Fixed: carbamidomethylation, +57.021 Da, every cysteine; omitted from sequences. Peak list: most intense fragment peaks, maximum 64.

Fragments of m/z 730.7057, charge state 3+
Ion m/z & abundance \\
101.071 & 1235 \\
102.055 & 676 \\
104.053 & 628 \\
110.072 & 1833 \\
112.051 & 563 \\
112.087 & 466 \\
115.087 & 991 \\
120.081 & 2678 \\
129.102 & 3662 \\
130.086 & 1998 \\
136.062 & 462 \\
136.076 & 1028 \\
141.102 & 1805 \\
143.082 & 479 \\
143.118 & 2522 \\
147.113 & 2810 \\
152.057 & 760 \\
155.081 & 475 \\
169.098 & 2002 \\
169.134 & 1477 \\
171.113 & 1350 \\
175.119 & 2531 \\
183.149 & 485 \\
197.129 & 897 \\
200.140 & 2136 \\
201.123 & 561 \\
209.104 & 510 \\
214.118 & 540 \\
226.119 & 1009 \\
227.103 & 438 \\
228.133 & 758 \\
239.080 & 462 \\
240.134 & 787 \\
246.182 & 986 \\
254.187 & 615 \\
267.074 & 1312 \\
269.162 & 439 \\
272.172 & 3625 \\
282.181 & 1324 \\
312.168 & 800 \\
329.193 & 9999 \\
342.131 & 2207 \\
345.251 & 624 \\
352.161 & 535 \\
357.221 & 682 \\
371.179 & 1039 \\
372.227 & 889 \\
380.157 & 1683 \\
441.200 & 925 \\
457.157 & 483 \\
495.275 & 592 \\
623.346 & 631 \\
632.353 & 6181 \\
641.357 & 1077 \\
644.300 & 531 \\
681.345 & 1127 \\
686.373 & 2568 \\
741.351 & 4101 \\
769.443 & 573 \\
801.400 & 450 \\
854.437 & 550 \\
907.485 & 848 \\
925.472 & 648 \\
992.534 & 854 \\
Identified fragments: 102.055 (E immonium); 112.087 (R-17 immonium); 120.081 (F immonium); 169.098 (b2-98); 175.119 (y1); 214.118 (int(GVG)); 228.133 (int(IGG)); 239.080 (a2); 267.074 (b2); 282.181 (b3-98); 312.168 (y3-17); 329.193 (y3); 342.131 (int(EDP)); 352.161 (a3); 371.179 (y7^2); 380.157 (b3); 644.300 (y6); 741.351 (y7); 854.437 (y8); 925.472 (y9)
First choice: S(ph)VLIGGAGVGGGFLALPAEDPGR (confidence 90%)
Mods: phosphorylation on S1 | Chemical formula: C94H153N26O32P | Theoretical neutral mass: 2189.0882 Da | Intensity explained: 39% | Bonds covered: 8 of 22 | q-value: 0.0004 | From protein: F-box domain-containing protein (NCU06688, Q1K747) | Taxon: Neurospora crassa | Stretches of unproven order: S1-V2, I4-L14, A18-D20, P21-G22

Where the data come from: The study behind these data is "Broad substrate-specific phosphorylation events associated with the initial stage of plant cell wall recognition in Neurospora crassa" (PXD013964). The analysed material came from Neurospora crassa. Digestion of the proteins employed trypsin. Measurements were performed with Q Exactive as the instrument.